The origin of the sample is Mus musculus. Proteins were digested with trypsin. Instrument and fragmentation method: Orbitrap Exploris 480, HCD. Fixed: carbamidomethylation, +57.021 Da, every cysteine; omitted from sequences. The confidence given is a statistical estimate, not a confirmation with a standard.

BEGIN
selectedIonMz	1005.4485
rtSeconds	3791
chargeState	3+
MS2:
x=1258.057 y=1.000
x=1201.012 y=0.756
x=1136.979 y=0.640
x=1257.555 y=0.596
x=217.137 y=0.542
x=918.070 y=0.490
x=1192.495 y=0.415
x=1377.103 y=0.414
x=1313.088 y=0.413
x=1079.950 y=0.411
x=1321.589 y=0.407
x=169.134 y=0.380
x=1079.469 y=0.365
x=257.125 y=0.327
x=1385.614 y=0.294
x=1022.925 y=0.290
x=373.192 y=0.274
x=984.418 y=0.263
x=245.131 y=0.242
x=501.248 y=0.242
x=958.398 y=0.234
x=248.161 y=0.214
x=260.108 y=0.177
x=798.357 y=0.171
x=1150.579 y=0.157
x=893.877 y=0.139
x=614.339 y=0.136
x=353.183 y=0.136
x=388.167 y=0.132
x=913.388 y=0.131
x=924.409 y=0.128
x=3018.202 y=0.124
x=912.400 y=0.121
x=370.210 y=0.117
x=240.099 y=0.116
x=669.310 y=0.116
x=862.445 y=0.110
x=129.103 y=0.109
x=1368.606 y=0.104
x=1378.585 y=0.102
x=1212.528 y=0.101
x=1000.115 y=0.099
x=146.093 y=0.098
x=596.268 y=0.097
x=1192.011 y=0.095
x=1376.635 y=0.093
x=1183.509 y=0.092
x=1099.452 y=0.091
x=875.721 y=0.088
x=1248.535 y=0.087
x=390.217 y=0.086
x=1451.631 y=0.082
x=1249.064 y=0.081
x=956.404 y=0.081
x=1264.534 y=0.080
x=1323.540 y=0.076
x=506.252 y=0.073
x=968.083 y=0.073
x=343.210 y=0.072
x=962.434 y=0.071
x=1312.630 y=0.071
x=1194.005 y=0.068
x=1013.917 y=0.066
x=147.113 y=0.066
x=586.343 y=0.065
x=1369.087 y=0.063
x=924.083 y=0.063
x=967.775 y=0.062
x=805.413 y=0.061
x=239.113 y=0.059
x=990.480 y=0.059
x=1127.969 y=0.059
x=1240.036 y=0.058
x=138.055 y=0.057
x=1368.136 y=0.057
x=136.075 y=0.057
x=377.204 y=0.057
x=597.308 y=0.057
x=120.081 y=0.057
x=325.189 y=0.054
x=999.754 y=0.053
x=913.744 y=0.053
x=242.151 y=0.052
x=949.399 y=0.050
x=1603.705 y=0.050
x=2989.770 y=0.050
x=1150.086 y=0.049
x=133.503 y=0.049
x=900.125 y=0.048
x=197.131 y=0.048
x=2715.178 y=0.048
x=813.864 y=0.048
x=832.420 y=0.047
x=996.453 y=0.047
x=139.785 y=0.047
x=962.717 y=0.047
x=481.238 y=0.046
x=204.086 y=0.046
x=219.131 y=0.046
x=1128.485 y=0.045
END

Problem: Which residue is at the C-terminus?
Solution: Lysine [K].

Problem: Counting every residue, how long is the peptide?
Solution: Residue count: 24.

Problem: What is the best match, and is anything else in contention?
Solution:
1. LMQQLQDLEECREELDADEYEETK (confidence 99%)

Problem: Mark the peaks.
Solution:
147.113,y1
248.161,y2
377.204,y3
506.252,y4
669.310,y5
798.357,y6
913.388,y7
984.418,y8
1099.452,y9
1212.528,y10
813.864,y13++
893.877,y14++
958.398,y15++
1022.925,y16++
1079.469,y17++
1136.979,y18++
1201.012,y19++
1257.555,y20++
1321.589,y21++
1385.614,y22++
245.131,b2
373.192,b3
501.248,b4
614.339,b5
129.103,y1-H2O
1323.540,y11-H2O
949.399,y15-H2O++
1013.917,y16-H2O++
1127.969,y18-H2O++
1192.011,y19-H2O++
1192.495,y19-NH3++
1248.535,y20-H2O++
1377.103,y22-NH3++
597.308,b5-NH3
217.137,a2
586.343,a5
999.754,precursor-NH3+++
242.151,QL internal
257.125,QQ internal
260.108,MQ internal
370.210,QQL internal
388.167,MQQ internal
136.075,Imm-Y
1258.057,y20++ isotope

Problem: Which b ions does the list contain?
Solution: b2, b3, b4 and b5.

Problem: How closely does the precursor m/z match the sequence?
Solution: Expected m/z 1005.4462; deviation +2.3 ppm.

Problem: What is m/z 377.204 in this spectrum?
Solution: m/z 377.204, ion y3, the last 3 residues (ETK), charge 1+.

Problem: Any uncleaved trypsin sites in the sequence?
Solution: Missed sites: 1, after R12.